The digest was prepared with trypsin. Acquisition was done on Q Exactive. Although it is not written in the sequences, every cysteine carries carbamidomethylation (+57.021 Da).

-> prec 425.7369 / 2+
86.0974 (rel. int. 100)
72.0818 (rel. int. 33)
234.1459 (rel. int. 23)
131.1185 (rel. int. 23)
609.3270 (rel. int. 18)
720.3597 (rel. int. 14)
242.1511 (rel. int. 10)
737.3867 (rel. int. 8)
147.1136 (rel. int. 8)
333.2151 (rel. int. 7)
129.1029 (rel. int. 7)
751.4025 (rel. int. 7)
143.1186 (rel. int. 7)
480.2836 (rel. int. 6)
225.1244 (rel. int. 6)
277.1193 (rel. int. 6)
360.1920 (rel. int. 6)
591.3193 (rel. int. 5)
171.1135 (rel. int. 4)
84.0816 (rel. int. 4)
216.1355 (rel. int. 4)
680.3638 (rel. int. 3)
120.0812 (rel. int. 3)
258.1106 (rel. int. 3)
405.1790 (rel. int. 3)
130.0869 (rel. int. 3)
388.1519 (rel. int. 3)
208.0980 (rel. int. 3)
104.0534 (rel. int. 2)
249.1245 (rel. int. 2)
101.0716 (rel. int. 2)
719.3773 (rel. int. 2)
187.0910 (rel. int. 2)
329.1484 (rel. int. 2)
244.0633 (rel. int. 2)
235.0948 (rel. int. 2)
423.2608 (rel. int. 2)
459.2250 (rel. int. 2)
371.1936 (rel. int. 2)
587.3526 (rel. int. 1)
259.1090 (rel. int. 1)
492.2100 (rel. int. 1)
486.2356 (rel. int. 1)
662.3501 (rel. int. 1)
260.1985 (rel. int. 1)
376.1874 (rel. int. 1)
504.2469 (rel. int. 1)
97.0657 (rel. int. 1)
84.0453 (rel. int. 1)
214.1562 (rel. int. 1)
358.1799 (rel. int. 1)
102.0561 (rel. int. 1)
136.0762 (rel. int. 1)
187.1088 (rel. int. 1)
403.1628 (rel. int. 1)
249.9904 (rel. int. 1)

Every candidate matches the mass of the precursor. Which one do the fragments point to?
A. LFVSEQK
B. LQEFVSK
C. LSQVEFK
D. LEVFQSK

The answer is B. Count the b and y ions that match: 2 for A, 8 for B, 2 for C and 3 for D.

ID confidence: secure
Matched peaks: 72.0818 is V immonium, 84.0453 is E-18 immonium, 84.0816 is K-17 immonium, 86.0974 is L/I immonium, 101.0716 is Q immonium, 102.0561 is E immonium, 120.0812 is F immonium, 129.1029 is y1-18, 130.0869 is y1-17, 147.1136 is y1, 187.1088 is internal-VS, 214.1562 is a2, 216.1355 is y2-18, 225.1244 is b2-17, 234.1459 is y2, 242.1511 is b2, 249.1245 is internal-EF-28, 258.1106 is internal-QE, 259.1090 is internal-EF-18, 277.1193 is internal-EF, 333.2151 is y3, 358.1799 is internal-EFV-18, 360.1920 is y6-18^2, 371.1936 is b3, 376.1874 is internal-EFV, 405.1790 is internal-QEF, 480.2836 is y4, 504.2469 is internal-QEFV, 591.3193 is y5-18, 609.3270 is y5, 719.3773 is y6-18, 720.3597 is y6-17, 737.3867 is y6